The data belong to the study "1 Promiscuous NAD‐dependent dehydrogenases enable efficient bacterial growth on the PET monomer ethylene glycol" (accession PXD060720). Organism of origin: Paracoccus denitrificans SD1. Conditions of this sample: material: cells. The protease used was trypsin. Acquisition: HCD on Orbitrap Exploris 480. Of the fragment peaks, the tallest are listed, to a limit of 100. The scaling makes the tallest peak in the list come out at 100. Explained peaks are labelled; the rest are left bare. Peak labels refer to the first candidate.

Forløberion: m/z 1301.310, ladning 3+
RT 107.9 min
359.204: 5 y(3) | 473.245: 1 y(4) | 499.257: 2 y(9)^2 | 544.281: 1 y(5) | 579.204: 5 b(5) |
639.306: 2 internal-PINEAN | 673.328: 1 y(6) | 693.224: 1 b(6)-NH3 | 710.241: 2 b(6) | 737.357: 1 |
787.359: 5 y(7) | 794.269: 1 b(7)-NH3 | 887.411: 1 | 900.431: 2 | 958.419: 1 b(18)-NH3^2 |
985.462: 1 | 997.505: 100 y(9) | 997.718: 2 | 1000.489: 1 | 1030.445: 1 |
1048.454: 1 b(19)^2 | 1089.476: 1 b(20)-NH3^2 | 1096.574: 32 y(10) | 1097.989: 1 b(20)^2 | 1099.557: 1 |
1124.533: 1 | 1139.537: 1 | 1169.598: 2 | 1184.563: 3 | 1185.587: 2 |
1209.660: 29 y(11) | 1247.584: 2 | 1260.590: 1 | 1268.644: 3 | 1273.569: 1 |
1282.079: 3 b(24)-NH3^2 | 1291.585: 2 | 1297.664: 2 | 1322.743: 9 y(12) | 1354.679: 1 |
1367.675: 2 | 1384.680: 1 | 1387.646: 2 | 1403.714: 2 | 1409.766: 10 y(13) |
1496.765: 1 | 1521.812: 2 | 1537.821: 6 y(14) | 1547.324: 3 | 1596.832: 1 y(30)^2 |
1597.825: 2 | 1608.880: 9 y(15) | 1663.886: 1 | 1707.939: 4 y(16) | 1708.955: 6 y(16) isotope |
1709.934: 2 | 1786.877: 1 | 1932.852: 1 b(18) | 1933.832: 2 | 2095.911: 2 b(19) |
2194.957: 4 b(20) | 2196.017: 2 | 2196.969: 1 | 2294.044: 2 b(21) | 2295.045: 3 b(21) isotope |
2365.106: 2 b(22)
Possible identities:
* YDDNAMTTNAVLSGQHDVYVVAQSLLVPINEANPSR: 0.90
Intensity explained: 82%
Bonds covered: 17 of 35
Protein: Amino acid ABC transporter substrate-binding protein, PAAT family (Pden_4927, A1BBU3)
Residues: 171-206
Protein's organism: Paracoccus denitrificans
Neutral mass: 3900.908 Da
Order not fixed by the main ion series: Y1-A5, T7-V18, P28-I29, P34-R36